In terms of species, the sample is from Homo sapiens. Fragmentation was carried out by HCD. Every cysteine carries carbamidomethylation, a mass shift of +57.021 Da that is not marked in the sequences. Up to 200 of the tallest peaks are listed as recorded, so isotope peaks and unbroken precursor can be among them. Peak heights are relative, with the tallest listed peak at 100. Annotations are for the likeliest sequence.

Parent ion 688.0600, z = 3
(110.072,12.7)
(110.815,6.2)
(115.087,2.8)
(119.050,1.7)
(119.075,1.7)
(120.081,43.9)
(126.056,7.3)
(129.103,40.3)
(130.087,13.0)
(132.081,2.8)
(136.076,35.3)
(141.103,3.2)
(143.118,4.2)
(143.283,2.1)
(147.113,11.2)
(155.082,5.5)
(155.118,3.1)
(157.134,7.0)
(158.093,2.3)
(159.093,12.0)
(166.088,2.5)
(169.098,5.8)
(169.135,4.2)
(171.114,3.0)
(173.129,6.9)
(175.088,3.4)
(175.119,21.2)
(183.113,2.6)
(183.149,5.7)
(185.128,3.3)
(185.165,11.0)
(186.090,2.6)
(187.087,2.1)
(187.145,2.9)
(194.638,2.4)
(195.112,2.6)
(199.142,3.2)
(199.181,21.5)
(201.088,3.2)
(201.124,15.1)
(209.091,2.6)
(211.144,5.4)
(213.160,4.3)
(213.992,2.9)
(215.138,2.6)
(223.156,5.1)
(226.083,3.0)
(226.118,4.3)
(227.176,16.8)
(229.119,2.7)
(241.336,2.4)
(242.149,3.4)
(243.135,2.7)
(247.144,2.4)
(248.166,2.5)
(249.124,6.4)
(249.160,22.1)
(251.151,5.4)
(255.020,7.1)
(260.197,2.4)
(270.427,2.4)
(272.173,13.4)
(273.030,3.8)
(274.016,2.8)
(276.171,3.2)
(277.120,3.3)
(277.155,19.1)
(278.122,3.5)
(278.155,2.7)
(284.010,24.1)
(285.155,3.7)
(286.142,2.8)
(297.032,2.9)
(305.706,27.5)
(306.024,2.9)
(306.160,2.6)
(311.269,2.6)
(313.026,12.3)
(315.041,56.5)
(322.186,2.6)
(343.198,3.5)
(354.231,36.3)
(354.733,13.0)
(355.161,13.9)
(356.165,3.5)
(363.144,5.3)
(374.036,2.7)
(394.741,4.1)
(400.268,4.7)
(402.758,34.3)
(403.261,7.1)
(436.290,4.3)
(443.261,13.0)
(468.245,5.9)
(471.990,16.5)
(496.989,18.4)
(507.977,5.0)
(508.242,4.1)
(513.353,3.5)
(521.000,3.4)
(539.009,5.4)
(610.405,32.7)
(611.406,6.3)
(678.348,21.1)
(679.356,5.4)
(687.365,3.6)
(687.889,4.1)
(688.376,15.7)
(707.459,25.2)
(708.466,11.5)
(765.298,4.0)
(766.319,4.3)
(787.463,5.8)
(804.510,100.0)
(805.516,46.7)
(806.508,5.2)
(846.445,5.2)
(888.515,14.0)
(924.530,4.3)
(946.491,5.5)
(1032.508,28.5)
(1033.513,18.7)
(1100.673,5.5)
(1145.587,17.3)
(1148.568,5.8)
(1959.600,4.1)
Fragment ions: y7 at 804.51 | y7 M+1 at 805.52 | y6^2+ at 354.23 | Imm-Y at 136.08 | y7^2+ at 402.76 | y5 at 610.41 | b10 at 1032.51 | y5^2+ at 305.71 | y6 at 707.46 | y1 at 175.12 | b6 at 678.35 | b10 M+1 at 1033.51 | b11 at 1145.59 | internal PAAD at 355.16 | y2 at 272.17 | y6^2+ M+1 at 354.73 | y6 M+1 at 708.47 | y7^2+ M+1 at 403.26 | y5 M+1 at 611.41 | internal PAADL at 468.25 | b6 M+1 at 679.36 | b8 at 846.45 | y3 at 400.27 | internal PPLK at 436.29 | b4 at 508.24 | y4 at 513.35 | internal PAAD M+1 at 356.17 | internal DGL at 286.14 | y1-17 at 158.09
Proposed peptides: {"KYTDGLPAADLIPPPLKPR": "99%"}
Mods: none
Theoretical neutral mass: 2061.1623 Da
Mass error: -2.0 ppm
Cleavages seen: 12 of 18
Organism: Homo sapiens
Observed mass: 2061.158 Da
Residues whose order the peaks leave open: K1-D4, G5-L6, P7-A8, A9-D10